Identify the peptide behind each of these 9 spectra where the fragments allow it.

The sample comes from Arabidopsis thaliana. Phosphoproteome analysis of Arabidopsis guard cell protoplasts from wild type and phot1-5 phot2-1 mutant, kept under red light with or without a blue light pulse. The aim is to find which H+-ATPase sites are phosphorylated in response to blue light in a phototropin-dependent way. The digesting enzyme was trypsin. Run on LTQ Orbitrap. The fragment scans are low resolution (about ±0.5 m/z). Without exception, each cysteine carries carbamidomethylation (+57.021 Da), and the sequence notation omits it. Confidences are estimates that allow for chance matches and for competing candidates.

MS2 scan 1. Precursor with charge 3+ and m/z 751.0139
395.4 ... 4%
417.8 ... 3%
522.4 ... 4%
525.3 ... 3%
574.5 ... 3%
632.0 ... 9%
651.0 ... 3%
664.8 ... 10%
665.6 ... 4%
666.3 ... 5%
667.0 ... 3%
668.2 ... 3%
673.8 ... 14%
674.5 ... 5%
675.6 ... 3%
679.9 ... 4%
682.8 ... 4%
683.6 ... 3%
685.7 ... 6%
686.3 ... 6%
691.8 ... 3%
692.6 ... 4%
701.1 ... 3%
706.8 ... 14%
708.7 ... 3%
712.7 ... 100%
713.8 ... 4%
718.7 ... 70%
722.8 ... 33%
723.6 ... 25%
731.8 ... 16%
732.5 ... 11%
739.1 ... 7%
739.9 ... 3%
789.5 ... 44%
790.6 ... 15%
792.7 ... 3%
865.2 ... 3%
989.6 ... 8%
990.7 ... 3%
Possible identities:
1. STRRS(+79.97)PS(+79.97)SQDSLPGIALYR (prob. 35%)
2. S(+79.97)TRRS(+79.97)PSSQDSLPGIALYR (prob. 20%)
3. S(+79.97)TRRSPS(+79.97)SQDSLPGIALYR (prob. 10%)
4. STRRS(+79.97)PSS(+79.97)QDSLPGIALYR (prob. 10%)
Too few site-determining ions to place the modification firmly.
Peak assignments (first sequence):
395.4 ... 4% (?)
417.8 ... 3% (b7-H3PO4++)
522.4 ... 4% (y4)
525.3 ... 3% (b9-H3PO4++)
574.5 ... 3% (b9++)
632.0 ... 9% (b10++)
651.0 ... 3% (?)
664.8 ... 10% (?)
665.6 ... 4% (?)
666.3 ... 5% (?)
667.0 ... 3% (?)
668.2 ... 3% (?)
673.8 ... 14% (?)
674.5 ... 5% (y6-H2O)
675.6 ... 3% (y6-H2O isotope)
679.9 ... 4% (?)
682.8 ... 4% (?)
683.6 ... 3% (?)
685.7 ... 6% (?)
686.3 ... 6% (?)
691.8 ... 3% (?)
692.6 ... 4% (y6)
701.1 ... 3% (?)
706.8 ... 14% (?)
708.7 ... 3% (?)
712.7 ... 100% (?)
713.8 ... 4% (?)
718.7 ... 70% (p-H3PO4+++)
722.8 ... 33% (?)
723.6 ... 25% (?)
731.8 ... 16% (?)
732.5 ... 11% (?)
739.1 ... 7% (?)
739.9 ... 3% (?)
789.5 ... 44% (y7)
790.6 ... 15% (y7 isotope)
792.7 ... 3% (y14++)
865.2 ... 3% (?)
989.6 ... 8% (y9)
990.7 ... 3% (y9 isotope)

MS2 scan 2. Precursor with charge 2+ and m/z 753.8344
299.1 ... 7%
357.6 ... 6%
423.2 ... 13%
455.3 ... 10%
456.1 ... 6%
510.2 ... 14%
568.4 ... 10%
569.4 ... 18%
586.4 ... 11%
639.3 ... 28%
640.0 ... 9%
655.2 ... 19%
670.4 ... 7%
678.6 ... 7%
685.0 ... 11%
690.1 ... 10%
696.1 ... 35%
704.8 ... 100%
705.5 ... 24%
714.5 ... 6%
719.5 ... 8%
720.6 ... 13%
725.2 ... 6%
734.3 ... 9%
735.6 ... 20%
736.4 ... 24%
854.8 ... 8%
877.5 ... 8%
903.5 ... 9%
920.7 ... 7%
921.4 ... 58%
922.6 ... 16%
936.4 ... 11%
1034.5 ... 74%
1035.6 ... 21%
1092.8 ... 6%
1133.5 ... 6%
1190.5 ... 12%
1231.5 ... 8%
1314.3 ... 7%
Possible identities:
1. DNSGVLS(+79.97)PFSFTR (prob. 90%)
2. DNSGVLSPFS(+79.97)FTR (prob. 5%)
Too few site-determining ions to place the modification firmly.
Bonds covered: 7 of 12
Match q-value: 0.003
Species: Arabidopsis thaliana
Peak assignments (first sequence):
299.1 ... 7% (b3-H2O)
357.6 ... 6% (?)
423.2 ... 13% (y3)
455.3 ... 10% (b5-H2O)
456.1 ... 6% (?)
510.2 ... 14% (y4)
568.4 ... 10% (b6-H2O)
569.4 ... 18% (?)
586.4 ... 11% (b6)
639.3 ... 28% (y11++ or y5-H2O)
640.0 ... 9% (?)
655.2 ... 19% (b7-H3PO4)
670.4 ... 7% (?)
678.6 ... 7% (?)
685.0 ... 11% (?)
690.1 ... 10% (?)
696.1 ... 35% (y12++)
704.8 ... 100% (p-H3PO4++)
705.5 ... 24% (?)
714.5 ... 6% (?)
719.5 ... 8% (?)
720.6 ... 13% (?)
725.2 ... 6% (?)
734.3 ... 9% (?)
735.6 ... 20% (?)
736.4 ... 24% (?)
854.8 ... 8% (?)
877.5 ... 8% (?)
903.5 ... 9% (?)
920.7 ... 7% (?)
921.4 ... 58% (y7)
922.6 ... 16% (y7 isotope)
936.4 ... 11% (y8-H3PO4)
1034.5 ... 74% (y8)
1035.6 ... 21% (?)
1092.8 ... 6% (y10-H3PO4)
1133.5 ... 6% (?)
1190.5 ... 12% (y10)
1231.5 ... 8% (b11)
1314.3 ... 7% (?)

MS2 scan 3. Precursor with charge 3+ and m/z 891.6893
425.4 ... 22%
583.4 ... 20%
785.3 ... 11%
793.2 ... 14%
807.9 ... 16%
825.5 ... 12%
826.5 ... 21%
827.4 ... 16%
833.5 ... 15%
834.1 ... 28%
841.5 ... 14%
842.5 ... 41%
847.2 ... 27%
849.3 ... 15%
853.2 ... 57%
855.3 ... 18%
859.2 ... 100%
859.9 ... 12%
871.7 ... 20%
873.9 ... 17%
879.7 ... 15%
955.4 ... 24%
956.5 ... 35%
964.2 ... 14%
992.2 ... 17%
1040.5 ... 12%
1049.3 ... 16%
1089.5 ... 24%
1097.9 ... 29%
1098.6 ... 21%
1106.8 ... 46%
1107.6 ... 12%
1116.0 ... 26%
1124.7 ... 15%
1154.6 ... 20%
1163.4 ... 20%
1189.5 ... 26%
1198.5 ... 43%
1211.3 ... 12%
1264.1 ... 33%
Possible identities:
1. SFLLDDASDGNES(+79.97)GTEEDQSAFMK (prob. 80%)
2. SFLLDDASDGNESGT(+79.97)EEDQSAFMK (prob. 15%)
Too few site-determining ions to place the modification firmly.
Peak assignments (first sequence):
425.4 ... 22% (y3)
583.4 ... 20% (y5)
785.3 ... 11% (?)
793.2 ... 14% (?)
807.9 ... 16% (?)
825.5 ... 12% (?)
826.5 ... 21% (y7)
827.4 ... 16% (?)
833.5 ... 15% (?)
834.1 ... 28% (?)
841.5 ... 14% (?)
842.5 ... 41% (?)
847.2 ... 27% (?)
849.3 ... 15% (b8)
853.2 ... 57% (?)
855.3 ... 18% (y15++)
859.2 ... 100% (p-H3PO4+++)
859.9 ... 12% (b16++)
871.7 ... 20% (?)
873.9 ... 17% (?)
879.7 ... 15% (?)
955.4 ... 24% (y8)
956.5 ... 35% (y17++)
964.2 ... 14% (?)
992.2 ... 17% (y18++)
1040.5 ... 12% (b20-H3PO4++ or y19-H2O++)
1049.3 ... 16% (y19++)
1089.5 ... 24% (b20++)
1097.9 ... 29% (?)
1098.6 ... 21% (?)
1106.8 ... 46% (y20++)
1107.6 ... 12% (?)
1116.0 ... 26% (b21-H2O++)
1124.7 ... 15% (?)
1154.6 ... 20% (y21-H2O++)
1163.4 ... 20% (y21++)
1189.5 ... 26% (b22-H2O++)
1198.5 ... 43% (b22++)
1211.3 ... 12% (y22-H2O++)
1264.1 ... 33% (b23++)

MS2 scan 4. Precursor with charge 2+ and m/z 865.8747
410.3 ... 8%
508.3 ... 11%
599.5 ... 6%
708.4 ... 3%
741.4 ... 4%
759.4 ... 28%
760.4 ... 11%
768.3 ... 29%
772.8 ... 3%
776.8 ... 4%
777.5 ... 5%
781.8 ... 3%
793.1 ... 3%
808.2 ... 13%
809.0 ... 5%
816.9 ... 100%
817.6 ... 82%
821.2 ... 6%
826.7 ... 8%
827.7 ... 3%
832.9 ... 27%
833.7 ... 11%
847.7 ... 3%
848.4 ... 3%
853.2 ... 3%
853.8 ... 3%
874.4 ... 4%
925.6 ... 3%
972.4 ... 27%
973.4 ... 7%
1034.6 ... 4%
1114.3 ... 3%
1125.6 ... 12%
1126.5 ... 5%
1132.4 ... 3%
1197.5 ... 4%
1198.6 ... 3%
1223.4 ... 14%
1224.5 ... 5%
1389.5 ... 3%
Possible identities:
1. VKEELCPS(+79.97)SLPS(+79.97)PK (prob. 85%)
2. VKEELCPSS(+79.97)LPS(+79.97)PK (prob. 10%)
Too few site-determining ions to place the modification firmly.
Bonds covered: 4 of 13
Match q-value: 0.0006
Peak assignments (first sequence):
410.3 ... 8% (y4-H3PO4)
508.3 ... 11% (y4)
599.5 ... 6% (b5)
708.4 ... 3% (y6)
741.4 ... 4% (b6-H2O)
759.4 ... 28% (b6)
760.4 ... 11% (b6 isotope)
768.3 ... 29% (?)
772.8 ... 3% (?)
776.8 ... 4% (?)
777.5 ... 5% (y7-H3PO4)
781.8 ... 3% (?)
793.1 ... 3% (?)
808.2 ... 13% (?)
809.0 ... 5% (?)
816.9 ... 100% (p-H3PO4++)
817.6 ... 82% (?)
821.2 ... 6% (?)
826.7 ... 8% (?)
827.7 ... 3% (?)
832.9 ... 27% (?)
833.7 ... 11% (?)
847.7 ... 3% (?)
848.4 ... 3% (?)
853.2 ... 3% (?)
853.8 ... 3% (?)
874.4 ... 4% (y8-H3PO4)
925.6 ... 3% (b8-H3PO4)
972.4 ... 27% (y8)
973.4 ... 7% (y8 isotope)
1034.6 ... 4% (y9-H3PO4)
1114.3 ... 3% (y9-H2O)
1125.6 ... 12% (b10-H3PO4)
1126.5 ... 5% (b10-H3PO4 isotope)
1132.4 ... 3% (y9)
1197.5 ... 4% (?)
1198.6 ... 3% (?)
1223.4 ... 14% (b10)
1224.5 ... 5% (b10 isotope)
1389.5 ... 3% (b12-H3PO4)

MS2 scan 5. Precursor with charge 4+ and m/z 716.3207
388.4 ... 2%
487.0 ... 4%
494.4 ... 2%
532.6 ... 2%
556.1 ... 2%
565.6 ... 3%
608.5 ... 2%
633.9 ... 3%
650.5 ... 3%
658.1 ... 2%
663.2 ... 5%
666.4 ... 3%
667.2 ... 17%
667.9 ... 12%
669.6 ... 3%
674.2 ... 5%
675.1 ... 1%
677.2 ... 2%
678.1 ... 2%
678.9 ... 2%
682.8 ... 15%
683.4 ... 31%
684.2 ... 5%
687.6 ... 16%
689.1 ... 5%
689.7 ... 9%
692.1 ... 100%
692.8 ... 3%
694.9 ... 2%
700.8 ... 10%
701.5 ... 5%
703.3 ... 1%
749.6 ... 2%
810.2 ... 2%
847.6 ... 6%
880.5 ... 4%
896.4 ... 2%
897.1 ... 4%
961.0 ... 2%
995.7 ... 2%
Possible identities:
1. SHLRPPGNISGSQS(+79.97)PPVES(+79.97)PGSYHSK (prob. 45%)
2. SHLRPPGNISGS(+79.97)QSPPVES(+79.97)PGSYHSK (prob. 10%)
3. SHLRPPGNIS(+79.97)GSQSPPVES(+79.97)PGSYHSK (prob. 10%)
4. SHLRPPGNISGSQS(+79.97)PPVESPGSYHS(+79.97)K (prob. 5%)
Too few site-determining ions to place the modification firmly.
Peak assignments (first sequence):
388.4 ... 2% (?)
487.0 ... 4% (?)
494.4 ... 2% (?)
532.6 ... 2% (?)
556.1 ... 2% (?)
565.6 ... 3% (?)
608.5 ... 2% (?)
633.9 ... 3% (y12-H3PO4++)
650.5 ... 3% (?)
658.1 ... 2% (?)
663.2 ... 5% (?)
666.4 ... 3% (b13++)
667.2 ... 17% (?)
667.9 ... 12% (?)
669.6 ... 3% (?)
674.2 ... 5% (?)
675.1 ... 1% (?)
677.2 ... 2% (?)
678.1 ... 2% (?)
678.9 ... 2% (?)
682.8 ... 15% (y12++)
683.4 ... 31% (?)
684.2 ... 5% (?)
687.6 ... 16% (?)
689.1 ... 5% (?)
689.7 ... 9% (?)
692.1 ... 100% (p-H3PO4++++)
692.8 ... 3% (?)
694.9 ... 2% (?)
700.8 ... 10% (b14-H3PO4++ or y19-H2O+++)
701.5 ... 5% (?)
703.3 ... 1% (?)
749.6 ... 2% (?)
810.2 ... 2% (?)
847.6 ... 6% (?)
880.5 ... 4% (?)
896.4 ... 2% (?)
897.1 ... 4% (?)
961.0 ... 2% (b18++)
995.7 ... 2% (?)

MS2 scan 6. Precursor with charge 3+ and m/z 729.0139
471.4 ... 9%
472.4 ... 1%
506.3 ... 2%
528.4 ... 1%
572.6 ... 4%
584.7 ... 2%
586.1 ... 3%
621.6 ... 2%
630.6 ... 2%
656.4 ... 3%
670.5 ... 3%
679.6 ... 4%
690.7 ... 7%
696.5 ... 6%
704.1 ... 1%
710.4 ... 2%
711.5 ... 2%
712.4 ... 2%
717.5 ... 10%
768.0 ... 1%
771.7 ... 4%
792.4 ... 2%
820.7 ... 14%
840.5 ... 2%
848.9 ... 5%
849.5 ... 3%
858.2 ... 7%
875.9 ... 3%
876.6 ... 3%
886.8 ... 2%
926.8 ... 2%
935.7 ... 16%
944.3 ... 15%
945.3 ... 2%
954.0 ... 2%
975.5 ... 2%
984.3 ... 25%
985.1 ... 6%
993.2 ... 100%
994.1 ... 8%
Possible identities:
1. SIDTESESIS(+79.97)QDKTIPIKN (prob. 35%)
2. SIDTESESISQDKT(+79.97)IPIKN (prob. 30%)
3. SIDTESES(+79.97)ISQDKTIPIKN (prob. 20%)
4. SIDTES(+79.97)ESISQDKTIPIKN (prob. 5%)
Too few site-determining ions to place the modification firmly.
Peak assignments (first sequence):
471.4 ... 9% (y4)
472.4 ... 1% (y4 isotope)
506.3 ... 2% (?)
528.4 ... 1% (?)
572.6 ... 4% (?)
584.7 ... 2% (?)
586.1 ... 3% (?)
621.6 ... 2% (?)
630.6 ... 2% (?)
656.4 ... 3% (?)
670.5 ... 3% (?)
679.6 ... 4% (?)
690.7 ... 7% (?)
696.5 ... 6% (?)
704.1 ... 1% (?)
710.4 ... 2% (?)
711.5 ... 2% (?)
712.4 ... 2% (y12++)
717.5 ... 10% (?)
768.0 ... 1% (?)
771.7 ... 4% (y14-H3PO4++)
792.4 ... 2% (?)
820.7 ... 14% (y14++)
840.5 ... 2% (?)
848.9 ... 5% (?)
849.5 ... 3% (b8)
858.2 ... 7% (?)
875.9 ... 3% (?)
876.6 ... 3% (?)
886.8 ... 2% (?)
926.8 ... 2% (?)
935.7 ... 16% (y16++)
944.3 ... 15% (y17-H3PO4++)
945.3 ... 2% (?)
954.0 ... 2% (?)
975.5 ... 2% (?)
984.3 ... 25% (y17-H2O++)
985.1 ... 6% (?)
993.2 ... 100% (y17++)
994.1 ... 8% (?)

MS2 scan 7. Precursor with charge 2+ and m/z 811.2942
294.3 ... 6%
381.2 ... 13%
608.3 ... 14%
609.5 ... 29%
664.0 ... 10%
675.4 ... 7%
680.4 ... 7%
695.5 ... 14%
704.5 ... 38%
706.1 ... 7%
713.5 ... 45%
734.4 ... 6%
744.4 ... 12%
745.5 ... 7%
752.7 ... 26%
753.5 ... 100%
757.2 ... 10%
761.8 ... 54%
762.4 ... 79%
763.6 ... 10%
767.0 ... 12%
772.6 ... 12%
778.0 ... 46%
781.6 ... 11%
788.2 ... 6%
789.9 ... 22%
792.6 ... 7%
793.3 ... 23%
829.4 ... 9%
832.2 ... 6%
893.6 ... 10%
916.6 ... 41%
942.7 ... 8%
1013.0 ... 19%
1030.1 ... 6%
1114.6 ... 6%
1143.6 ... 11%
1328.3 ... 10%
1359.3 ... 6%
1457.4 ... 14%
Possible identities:
1. (+42.01)-GSS(+79.97)S(+79.97)GQSGYDLSFK (prob. 40%)
2. (+42.01)-GS(+79.97)SS(+79.97)GQSGYDLSFK (prob. 35%)
3. (+42.01)-GS(+79.97)S(+79.97)SGQSGYDLSFK (prob. 20%)
Too few site-determining ions to place the modification firmly.
Peak assignments (first sequence):
294.3 ... 6% (y2)
381.2 ... 13% (y3)
608.3 ... 14% (b6-H3PO4)
609.5 ... 29% (y5)
664.0 ... 10% (?)
675.4 ... 7% (?)
680.4 ... 7% (?)
695.5 ... 14% (b7-H3PO4)
704.5 ... 38% (?)
706.1 ... 7% (b6)
713.5 ... 45% (?)
734.4 ... 6% (?)
744.4 ... 12% (?)
745.5 ... 7% (?)
752.7 ... 26% (?)
753.5 ... 100% (?)
757.2 ... 10% (?)
761.8 ... 54% (?)
762.4 ... 79% (p-H3PO4++)
763.6 ... 10% (?)
767.0 ... 12% (?)
772.6 ... 12% (y6)
778.0 ... 46% (?)
781.6 ... 11% (?)
788.2 ... 6% (?)
789.9 ... 22% (?)
792.6 ... 7% (?)
793.3 ... 23% (b7)
829.4 ... 9% (y7)
832.2 ... 6% (b8-H2O)
893.6 ... 10% (?)
916.6 ... 41% (y8)
942.7 ... 8% (?)
1013.0 ... 19% (?)
1030.1 ... 6% (?)
1114.6 ... 6% (?)
1143.6 ... 11% (b11-H3PO4)
1328.3 ... 10% (b12)
1359.3 ... 6% (?)
1457.4 ... 14% (b13-H2O)

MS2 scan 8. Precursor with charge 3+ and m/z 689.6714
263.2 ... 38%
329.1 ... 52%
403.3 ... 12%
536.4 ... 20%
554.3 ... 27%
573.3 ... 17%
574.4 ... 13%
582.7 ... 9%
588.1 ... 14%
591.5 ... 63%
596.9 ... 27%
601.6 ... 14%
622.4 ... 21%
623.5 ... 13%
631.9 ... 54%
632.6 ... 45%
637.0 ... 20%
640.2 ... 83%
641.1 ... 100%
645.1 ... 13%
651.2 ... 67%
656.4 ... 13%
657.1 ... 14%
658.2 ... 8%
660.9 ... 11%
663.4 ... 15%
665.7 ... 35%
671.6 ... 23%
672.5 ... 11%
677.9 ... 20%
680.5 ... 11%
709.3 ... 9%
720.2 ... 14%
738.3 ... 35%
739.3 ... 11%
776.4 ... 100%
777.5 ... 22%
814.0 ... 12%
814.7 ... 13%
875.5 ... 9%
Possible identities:
1. DGTS(+79.97)PTVKPAASVSGGVETVK (prob. 80%)
2. DGT(+79.97)SPTVKPAASVSGGVETVK (prob. 5%)
Too few site-determining ions to place the modification firmly.
Peak assignments (first sequence):
263.2 ... 38% (?)
329.1 ... 52% (?)
403.3 ... 12% (?)
536.4 ... 20% (?)
554.3 ... 27% (?)
573.3 ... 17% (?)
574.4 ... 13% (?)
582.7 ... 9% (?)
588.1 ... 14% (?)
591.5 ... 63% (?)
596.9 ... 27% (b12++)
601.6 ... 14% (y13++)
622.4 ... 21% (?)
623.5 ... 13% (?)
631.9 ... 54% (?)
632.6 ... 45% (y6 or y19+++)
637.0 ... 20% (?)
640.2 ... 83% (b7-H3PO4)
641.1 ... 100% (b14-H3PO4++)
645.1 ... 13% (?)
651.2 ... 67% (?)
656.4 ... 13% (?)
657.1 ... 14% (?)
658.2 ... 8% (?)
660.9 ... 11% (?)
663.4 ... 15% (?)
665.7 ... 35% (y14++)
671.6 ... 23% (?)
672.5 ... 11% (?)
677.9 ... 20% (?)
680.5 ... 11% (?)
709.3 ... 9% (b15-H2O++)
720.2 ... 14% (b7-H2O)
738.3 ... 35% (b7)
739.3 ... 11% (b7 isotope)
776.4 ... 100% (y8)
777.5 ... 22% (y8 isotope)
814.0 ... 12% (y17++)
814.7 ... 13% (?)
875.5 ... 9% (y9)

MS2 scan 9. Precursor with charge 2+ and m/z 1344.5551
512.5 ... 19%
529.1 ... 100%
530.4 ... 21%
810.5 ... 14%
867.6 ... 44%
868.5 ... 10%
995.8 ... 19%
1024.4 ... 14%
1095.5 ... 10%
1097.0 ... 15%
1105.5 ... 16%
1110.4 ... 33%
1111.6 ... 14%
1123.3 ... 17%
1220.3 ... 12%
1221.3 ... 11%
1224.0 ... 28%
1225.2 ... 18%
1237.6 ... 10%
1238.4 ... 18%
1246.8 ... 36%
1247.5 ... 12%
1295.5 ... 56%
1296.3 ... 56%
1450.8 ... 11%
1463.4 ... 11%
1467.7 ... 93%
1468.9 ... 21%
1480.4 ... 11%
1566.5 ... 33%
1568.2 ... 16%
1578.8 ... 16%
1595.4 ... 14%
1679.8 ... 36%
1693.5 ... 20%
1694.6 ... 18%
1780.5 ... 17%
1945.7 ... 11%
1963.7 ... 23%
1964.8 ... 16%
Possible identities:
1. T(+79.97)DDS(+79.97)DDSLLVDELDQGPAIPWAR (prob. 35%)
2. T(+79.97)DDSDDS(+79.97)LLVDELDQGPAIPWAR (prob. 30%)
3. TDDS(+79.97)DDS(+79.97)LLVDELDQGPAIPWAR (prob. 25%)
Too few site-determining ions to place the modification firmly.
Peak assignments (first sequence):
512.5 ... 19% (?)
529.1 ... 100% (y4)
530.4 ... 21% (?)
810.5 ... 14% (y7)
867.6 ... 44% (y8)
868.5 ... 10% (y8 isotope)
995.8 ... 19% (y9)
1024.4 ... 14% (b9-H3PO4)
1095.5 ... 10% (?)
1097.0 ... 15% (?)
1105.5 ... 16% (?)
1110.4 ... 33% (y10)
1111.6 ... 14% (y10 isotope)
1123.3 ... 17% (b10-H3PO4)
1220.3 ... 12% (?)
1221.3 ... 11% (?)
1224.0 ... 28% (?)
1225.2 ... 18% (?)
1237.6 ... 10% (?)
1238.4 ... 18% (b11-H3PO4)
1246.8 ... 36% (?)
1247.5 ... 12% (?)
1295.5 ... 56% (p-H3PO4++)
1296.3 ... 56% (?)
1450.8 ... 11% (y13-NH3)
1463.4 ... 11% (?)
1467.7 ... 93% (y13)
1468.9 ... 21% (?)
1480.4 ... 11% (b13-H3PO4)
1566.5 ... 33% (y14)
1568.2 ... 16% (?)
1578.8 ... 16% (?)
1595.4 ... 14% (b14-H3PO4)
1679.8 ... 36% (y15)
1693.5 ... 20% (b14)
1694.6 ... 18% (b14 isotope)
1780.5 ... 17% (b16-H3PO4)
1945.7 ... 11% (?)
1963.7 ... 23% (?)
1964.8 ... 16% (?)